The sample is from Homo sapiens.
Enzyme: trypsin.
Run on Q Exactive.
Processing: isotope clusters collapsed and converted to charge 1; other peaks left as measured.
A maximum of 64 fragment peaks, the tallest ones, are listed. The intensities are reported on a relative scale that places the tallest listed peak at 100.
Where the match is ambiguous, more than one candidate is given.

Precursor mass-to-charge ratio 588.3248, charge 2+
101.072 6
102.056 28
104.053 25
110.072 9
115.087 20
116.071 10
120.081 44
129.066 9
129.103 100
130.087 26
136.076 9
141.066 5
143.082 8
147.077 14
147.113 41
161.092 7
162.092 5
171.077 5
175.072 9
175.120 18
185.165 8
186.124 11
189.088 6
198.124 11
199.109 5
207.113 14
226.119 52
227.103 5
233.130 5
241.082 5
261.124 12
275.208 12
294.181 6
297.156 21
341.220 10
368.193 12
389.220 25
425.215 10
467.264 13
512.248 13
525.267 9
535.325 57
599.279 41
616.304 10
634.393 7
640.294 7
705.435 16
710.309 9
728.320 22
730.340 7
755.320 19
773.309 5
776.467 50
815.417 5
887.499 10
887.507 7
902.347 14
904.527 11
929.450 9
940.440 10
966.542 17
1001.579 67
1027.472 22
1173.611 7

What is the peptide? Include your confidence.
1. SSPQAAVPYKK 0.99

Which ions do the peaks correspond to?
| m/z | ion |
|---|---|
| 101.072 | Q immonium |
| 129.103 | y1-18 |
| 130.087 | y1-17 |
| 136.076 | Y immonium |
| 147.077 | a2 |
| 147.113 | y1 |
| 175.072 | b2 |
| 275.208 | y2 |
| 297.156 | internal PQA |
| 368.193 | internal PQAA |
| 389.220 | internal PYK |
| 467.264 | internal PQAAV |
| 535.325 | y4 |
| 634.393 | y5 |
| 705.435 | y6 |
| 776.467 | y7 |
| 887.499 | y8-17 |
| 904.527 | y8 |
| 1001.579 | y9 |

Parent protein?
Activity-dependent neuroprotector homeobox protein (ADNP, Q9H2P0), residues 607 to 617.

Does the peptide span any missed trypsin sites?
missed=1; after K10.